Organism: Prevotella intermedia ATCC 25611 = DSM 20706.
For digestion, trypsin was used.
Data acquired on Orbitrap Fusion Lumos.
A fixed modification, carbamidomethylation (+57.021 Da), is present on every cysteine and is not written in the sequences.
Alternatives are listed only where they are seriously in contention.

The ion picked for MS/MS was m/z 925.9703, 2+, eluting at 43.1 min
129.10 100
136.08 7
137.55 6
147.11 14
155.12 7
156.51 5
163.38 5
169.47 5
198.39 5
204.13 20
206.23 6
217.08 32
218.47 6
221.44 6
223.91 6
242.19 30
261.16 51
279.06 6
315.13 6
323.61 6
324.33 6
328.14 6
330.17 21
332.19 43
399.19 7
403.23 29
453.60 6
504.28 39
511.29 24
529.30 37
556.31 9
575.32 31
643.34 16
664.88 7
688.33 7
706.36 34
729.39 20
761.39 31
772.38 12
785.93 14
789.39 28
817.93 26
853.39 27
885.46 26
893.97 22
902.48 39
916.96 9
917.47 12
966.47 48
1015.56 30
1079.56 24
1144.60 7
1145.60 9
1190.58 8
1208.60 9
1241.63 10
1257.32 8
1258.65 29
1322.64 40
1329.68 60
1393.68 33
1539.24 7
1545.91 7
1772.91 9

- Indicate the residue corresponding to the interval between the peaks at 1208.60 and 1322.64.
  It works out to 114.04, which fits asparagine (N) (residue mass 114.04).

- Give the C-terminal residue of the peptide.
  Lysine (K).

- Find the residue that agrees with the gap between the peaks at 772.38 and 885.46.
  Measured gap 113.08 versus residue mass 113.08: a match to leucine or isoleucine (L/I).

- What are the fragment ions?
  147.11 (y1); 204.13 (y2); 261.16 (y3); 332.19 (y4); 403.23 (y5); 504.28 (y6); 575.32 (y7); 706.36 (y8); 853.39 (y9); 966.47 (y10); 1079.56 (y11); 1208.60 (y12); 1322.64 (y13); 1393.68 (y14); 761.39 (y15(2+)); 817.93 (y16(2+)); 217.08 (b2); 330.17 (b3); 529.30 (b5); 643.34 (b6); 772.38 (b7); 885.46 (b8); 129.10 (y1-H2O); 789.39 (y9-CH4SO); 902.48 (y10-CH4SO); 1015.56 (y11-CH4SO); 1144.60 (y12-CH4SO); 1190.58 (y12-H2O); 1258.65 (y13-CH4SO); 1329.68 (y14-CH4SO); 729.39 (y15-CH4SO(2+)); 785.93 (y16-CH4SO(2+)); 511.29 (b5-H2O); 893.97 (parent-CH4SO(2+)); 916.96 (parent-H2O(2+)); 242.19 (internal LK); 315.13 (internal ANE); 917.47 (parent-H2O(2+) iso1); 1145.60 (y12-CH4SO iso1)

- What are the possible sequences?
  #1 TDLKANEILM[Oxidation]MATAAGGK: firm